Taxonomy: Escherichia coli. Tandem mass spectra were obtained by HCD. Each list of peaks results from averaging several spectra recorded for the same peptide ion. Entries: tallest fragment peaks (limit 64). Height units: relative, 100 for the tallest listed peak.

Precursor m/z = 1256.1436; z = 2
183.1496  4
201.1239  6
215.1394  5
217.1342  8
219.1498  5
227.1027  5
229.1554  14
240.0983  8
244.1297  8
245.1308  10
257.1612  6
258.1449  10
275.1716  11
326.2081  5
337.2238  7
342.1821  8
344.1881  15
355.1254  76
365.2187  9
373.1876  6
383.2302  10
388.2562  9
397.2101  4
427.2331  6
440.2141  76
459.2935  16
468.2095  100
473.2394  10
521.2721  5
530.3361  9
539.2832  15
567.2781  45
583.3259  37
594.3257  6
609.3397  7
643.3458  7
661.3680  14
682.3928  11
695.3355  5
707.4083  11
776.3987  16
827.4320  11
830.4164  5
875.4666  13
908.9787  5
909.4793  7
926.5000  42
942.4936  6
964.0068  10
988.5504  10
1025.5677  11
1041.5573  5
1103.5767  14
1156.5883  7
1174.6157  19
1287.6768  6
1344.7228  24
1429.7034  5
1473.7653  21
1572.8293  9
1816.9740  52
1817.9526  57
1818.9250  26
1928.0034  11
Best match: E[-18.0106]QDLVQPFVEGLADIVDMAAIQK 99%
Mods: cyclisation to pyroglutamate on E1; Calculated monoisotopic mass: 2510.2727 Da; Intensity explained: 58%; Bond coverage: 18 of 22; Protein's organism: Escherichia coli
Fragment matches:
217.1342 PF-CO internal
240.0983 b2
245.1308 PF internal
257.1612 y2-H2O
258.1449 y2-NH3
275.1716 y2
355.1254 b3
373.1876 QPF internal
388.2562 y3
440.2141 a4
459.2935 y4
468.2095 b4
473.2394 PFVE internal
530.3361 y5
539.2832 a5
567.2781 b5
643.3458 PFVEGL internal
661.3680 y6
695.3355 b6
776.3987 y7
875.4666 y8
908.9787 y17 2+
909.4793 y17 2+ iso1
964.0068 y18-H2O 2+
988.5504 y9
1103.5767 y10
1174.6157 y11
1344.7228 y13
1473.7653 y14
1572.8293 y15